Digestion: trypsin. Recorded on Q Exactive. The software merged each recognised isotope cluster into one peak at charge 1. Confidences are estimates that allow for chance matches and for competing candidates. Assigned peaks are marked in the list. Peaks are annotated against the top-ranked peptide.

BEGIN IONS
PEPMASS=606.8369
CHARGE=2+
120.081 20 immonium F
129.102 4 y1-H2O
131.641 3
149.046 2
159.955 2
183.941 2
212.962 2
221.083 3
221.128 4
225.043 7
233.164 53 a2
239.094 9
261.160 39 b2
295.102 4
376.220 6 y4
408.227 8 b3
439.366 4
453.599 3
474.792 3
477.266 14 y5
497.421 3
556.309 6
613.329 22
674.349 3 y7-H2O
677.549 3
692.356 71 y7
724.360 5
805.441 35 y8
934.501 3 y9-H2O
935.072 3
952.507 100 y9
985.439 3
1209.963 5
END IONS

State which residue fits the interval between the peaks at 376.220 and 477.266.
Delta = 101.046; match: threonine (T) (residue mass 101.048).

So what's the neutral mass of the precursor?
1211.659 Da = 2 × (m/z − 1.00728).

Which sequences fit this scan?
#1 IFFISQTGTAK (prob. 99%)

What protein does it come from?
S-adenosyl-L-methionine-dependent tRNA 4-demethylwyosine synthase (TYW1, Q8RXN5), residues 52 to 62; it is shared, with other genes numbering 2.

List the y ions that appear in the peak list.
y4, y5, y7, y8 and y9.